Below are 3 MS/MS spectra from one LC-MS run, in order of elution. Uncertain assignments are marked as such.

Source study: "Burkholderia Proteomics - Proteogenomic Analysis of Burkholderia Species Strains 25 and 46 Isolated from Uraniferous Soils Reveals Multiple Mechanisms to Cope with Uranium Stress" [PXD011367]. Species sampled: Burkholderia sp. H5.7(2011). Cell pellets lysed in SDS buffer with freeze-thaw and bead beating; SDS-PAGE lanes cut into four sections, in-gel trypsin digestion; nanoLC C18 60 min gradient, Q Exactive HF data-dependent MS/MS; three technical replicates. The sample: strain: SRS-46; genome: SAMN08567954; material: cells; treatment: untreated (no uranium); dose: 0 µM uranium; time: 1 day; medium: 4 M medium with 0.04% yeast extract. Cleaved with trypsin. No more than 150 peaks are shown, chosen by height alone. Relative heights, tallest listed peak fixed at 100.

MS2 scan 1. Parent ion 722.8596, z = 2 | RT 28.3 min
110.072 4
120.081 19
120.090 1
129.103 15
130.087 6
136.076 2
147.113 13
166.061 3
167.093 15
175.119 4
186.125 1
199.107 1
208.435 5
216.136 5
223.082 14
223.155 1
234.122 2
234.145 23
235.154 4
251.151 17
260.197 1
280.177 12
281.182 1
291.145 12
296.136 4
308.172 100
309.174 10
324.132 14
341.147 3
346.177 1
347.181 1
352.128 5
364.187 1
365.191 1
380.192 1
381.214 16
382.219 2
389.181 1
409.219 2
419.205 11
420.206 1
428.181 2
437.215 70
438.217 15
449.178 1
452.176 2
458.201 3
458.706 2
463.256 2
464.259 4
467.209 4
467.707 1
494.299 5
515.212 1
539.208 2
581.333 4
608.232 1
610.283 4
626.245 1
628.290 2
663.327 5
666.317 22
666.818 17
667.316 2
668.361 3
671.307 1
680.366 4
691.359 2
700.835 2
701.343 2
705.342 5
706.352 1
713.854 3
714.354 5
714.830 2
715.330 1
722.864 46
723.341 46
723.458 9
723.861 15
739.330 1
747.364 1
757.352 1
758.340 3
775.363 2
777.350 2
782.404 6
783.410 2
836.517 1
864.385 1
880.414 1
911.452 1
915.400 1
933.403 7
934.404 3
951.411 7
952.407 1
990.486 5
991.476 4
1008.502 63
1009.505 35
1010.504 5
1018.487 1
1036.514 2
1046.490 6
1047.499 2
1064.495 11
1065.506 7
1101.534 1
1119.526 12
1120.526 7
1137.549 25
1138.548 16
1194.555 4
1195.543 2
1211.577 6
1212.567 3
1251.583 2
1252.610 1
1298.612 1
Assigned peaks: 147.113 (y1) | 234.145 (y2) | 381.214 (y3) | 494.299 (y4) | 581.333 (y5) | 668.361 (y6) | 782.404 (y7) | 911.452 (y8) | 1008.502 (y9) | 1137.549 (y10) | 666.317 (y11++) | 308.172 (b2) | 437.215 (b3) | 777.350 (b6) | 389.181 (b6++) | 864.385 (b7) | 951.411 (b8) | 1064.495 (b9) | 1211.577 (b10) | 1298.612 (b11) | 129.103 (y1-H2O) | 130.087 (y1-NH3) | 216.136 (y2-H2O) | 364.187 (y3-NH3) | 990.486 (y9-H2O) | 991.476 (y9-NH3) | 1119.526 (y10-H2O) | 419.205 (b3-H2O) | 933.403 (b8-H2O) | 467.209 (b8-H2O++) | 1046.490 (b9-H2O) | 1194.555 (b10-NH3) | 280.177 (a2) | 409.219 (a3) | 1036.514 (a9) | 713.854 (prec-H2O++) | 714.354 (prec-NH3++) | 722.864 (prec++) | 296.136 (int(H(+57.02)E-CO)) | 324.132 (int(H(+57.02)E)) | 341.147 (int(PEN)) | 428.181 (int(PENS)) | 515.212 (int(PENSS)) | 110.072 (imm. H) | 120.081 (imm. F) | 281.182 (a2 13C) | 309.174 (b2 13C) | 382.219 (y3 13C) | 420.206 (b3-H2O 13C) | 438.217 (b3 13C) | 467.707 (b8-H2O++ 13C) | 666.818 (y11++ 13C) | 667.316 (y11++ 13C2) | 783.410 (y7 13C) | 934.404 (b8-H2O 13C) | 952.407 (b8 13C) | 1009.505 (y9 13C) | 1010.504 (y9 13C2) | 1047.499 (b9-H2O 13C) | 1065.506 (b9 13C) | 1120.526 (y10-H2O 13C) | 1138.548 (y10 13C)
Plausible peptides:
- LH(+57.02)EPENSSLFSK: 0.75
- other: 0.25

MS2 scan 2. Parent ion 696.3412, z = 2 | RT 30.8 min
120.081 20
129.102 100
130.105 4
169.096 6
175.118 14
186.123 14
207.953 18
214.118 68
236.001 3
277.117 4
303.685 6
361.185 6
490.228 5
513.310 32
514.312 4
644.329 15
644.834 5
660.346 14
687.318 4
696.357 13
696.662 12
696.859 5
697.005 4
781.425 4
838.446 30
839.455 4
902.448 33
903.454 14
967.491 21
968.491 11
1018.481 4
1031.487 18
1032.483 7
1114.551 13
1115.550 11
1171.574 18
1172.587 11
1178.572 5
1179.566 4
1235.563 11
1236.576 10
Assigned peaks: 175.118 (y1) | 513.310 (y4) | 660.346 (y5) | 902.448 (y8) | 1031.487 (y9) | 1178.572 (y10) | 1235.563 (y11) | 214.118 (b2) | 361.185 (b3) | 490.228 (b4) | 781.425 (y7-CH4SO) | 838.446 (y8-CH4SO) | 967.491 (y9-CH4SO) | 1114.551 (y10-CH4SO) | 1171.574 (y11-CH4SO) | 129.102 (a1) | 186.123 (a2) | 277.117 (int(FE)) | 120.081 (imm. F) | 130.105 (a1 13C) | 514.312 (y4 13C) | 839.455 (y8-CH4SO 13C) | 903.454 (y8 13C) | 968.491 (y9-CH4SO 13C) | 1032.483 (y9 13C) | 1115.550 (y10-CH4SO 13C) | 1172.587 (y11-CH4SO 13C) | 1179.566 (y10 13C) | 1236.576 (y11 13C)
Plausible peptides:
- (+57.02)-VGFEGGQM(+15.99)PLQR: 0.85
- other: 0.15
Theoretical neutral mass: 1390.6663 Da

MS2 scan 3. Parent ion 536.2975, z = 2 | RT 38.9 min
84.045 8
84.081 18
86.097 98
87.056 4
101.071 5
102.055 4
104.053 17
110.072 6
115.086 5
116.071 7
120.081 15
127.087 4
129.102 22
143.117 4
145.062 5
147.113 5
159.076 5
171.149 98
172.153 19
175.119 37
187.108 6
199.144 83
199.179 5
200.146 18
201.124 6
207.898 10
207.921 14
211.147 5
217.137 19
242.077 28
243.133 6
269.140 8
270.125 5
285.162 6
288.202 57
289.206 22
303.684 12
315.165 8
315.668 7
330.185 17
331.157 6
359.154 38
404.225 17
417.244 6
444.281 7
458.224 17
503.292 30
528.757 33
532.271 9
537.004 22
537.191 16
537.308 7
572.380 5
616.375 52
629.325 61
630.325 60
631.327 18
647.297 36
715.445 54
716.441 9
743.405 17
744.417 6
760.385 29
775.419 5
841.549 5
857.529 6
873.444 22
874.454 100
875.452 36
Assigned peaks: none
Plausible peptides: unassigned